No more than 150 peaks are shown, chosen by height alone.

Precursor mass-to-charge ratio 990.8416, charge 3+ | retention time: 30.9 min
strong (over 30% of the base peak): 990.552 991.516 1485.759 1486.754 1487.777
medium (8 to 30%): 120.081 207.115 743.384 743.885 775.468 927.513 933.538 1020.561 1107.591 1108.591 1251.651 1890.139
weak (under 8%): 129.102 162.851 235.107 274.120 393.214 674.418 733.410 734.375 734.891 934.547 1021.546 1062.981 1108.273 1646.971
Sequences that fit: none found

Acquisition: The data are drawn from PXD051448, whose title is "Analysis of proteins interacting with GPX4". The origin of the sample is Homo sapiens. The sample: strain: A375; material: cell lysate; genotype: overexpression of Flag-GPX4; extract: anti-Flag immunoprecipitation. Proteolytic enzyme: trypsin. The fragmentation method was HCD, and the measurements were made on LTQ Orbitrap.